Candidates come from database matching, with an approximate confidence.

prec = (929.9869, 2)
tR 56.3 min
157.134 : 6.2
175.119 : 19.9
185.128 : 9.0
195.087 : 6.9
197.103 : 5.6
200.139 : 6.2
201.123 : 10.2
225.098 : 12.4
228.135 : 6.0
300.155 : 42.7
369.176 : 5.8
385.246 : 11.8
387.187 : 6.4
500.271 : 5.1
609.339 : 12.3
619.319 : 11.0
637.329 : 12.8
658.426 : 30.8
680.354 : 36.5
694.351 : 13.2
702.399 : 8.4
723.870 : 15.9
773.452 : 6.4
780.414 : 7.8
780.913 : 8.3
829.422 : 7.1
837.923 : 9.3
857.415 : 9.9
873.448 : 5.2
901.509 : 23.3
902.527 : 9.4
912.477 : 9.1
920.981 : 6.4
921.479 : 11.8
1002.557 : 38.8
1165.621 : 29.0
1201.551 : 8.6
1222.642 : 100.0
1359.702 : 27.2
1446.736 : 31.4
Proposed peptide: LADISHGYTGADLSALVR (near certain)
PTMs: none; Share of listed intensity explained: 93%; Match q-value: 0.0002; Precursor neutral mass: 1857.959 Da
Peak assignments: y12 (1222.642); b3 (300.155); y10 (1002.557); y13++ (680.354); y14 (1446.736); y6 (658.426); y11 (1165.621); y13 (1359.702); y9 (901.509); y1 (175.119); y14++ (723.870); b7 (694.351); b6 (637.329); int(SH) (225.098); a6 (609.339); prec-NH3++ (921.479); int(LSAL) (385.246); b6-H2O (619.319); int(IS) (201.123); b8 (857.415); y16++ (837.923); b2 (185.128); b12 (1201.551); y15++ 13C (780.913); y15++ (780.414); a8 (829.422); int(HG) (195.087); prec-H2O++ (920.981); y7 (773.452); int(ADIS) (387.187); a2 (157.134); int(SH-CO) (197.103); y17++ (873.448); b5 (500.271)

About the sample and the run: Experimental condition: organism: Metallosphaera javensis and Candidatus Micrarchaeota ARM-1; material: whole cells; treatment: co-culture with symbiont ARM-1. Peptides were produced with trypsin as the protease. MS/MS on Orbitrap Exploris 480, fragmentation by HCD.